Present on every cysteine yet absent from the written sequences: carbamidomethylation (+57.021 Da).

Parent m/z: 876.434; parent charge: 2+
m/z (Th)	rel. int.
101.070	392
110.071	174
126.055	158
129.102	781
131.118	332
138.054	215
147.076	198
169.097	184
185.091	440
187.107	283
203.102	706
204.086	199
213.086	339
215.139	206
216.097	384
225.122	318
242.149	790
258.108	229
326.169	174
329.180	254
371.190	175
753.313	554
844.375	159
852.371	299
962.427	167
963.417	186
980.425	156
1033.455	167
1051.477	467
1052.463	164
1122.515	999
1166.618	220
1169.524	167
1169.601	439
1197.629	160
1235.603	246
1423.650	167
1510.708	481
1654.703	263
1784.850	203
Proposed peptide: LQSSTIAAQVHDGPQEA 0.99
Mods: none; Formula: C73H118N22O28; Monoisotopic mass: 1750.8486 Da; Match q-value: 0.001; Organism: Mus musculus; Residues the ladder does not order: L1-Q2, S4-T5, A8-V10, H11-A17
Annotation:
  101.070 imm. Q
  110.071 imm. H
  215.139 internal TI
  216.097 internal QS
  225.122 b2-NH3
  242.149 b2
  258.108 internal QE
  329.180 b3
  753.313 y7
  962.427 y9-H2O
  963.417 y9-NH3
  1051.477 y10
  1122.515 y11
  1235.603 y12
  1510.708 y15

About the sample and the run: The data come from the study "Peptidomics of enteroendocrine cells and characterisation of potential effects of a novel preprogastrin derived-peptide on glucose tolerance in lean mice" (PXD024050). Sample: Mus musculus. Digestion protocol: none (no protease). Data were collected on Q Exactive.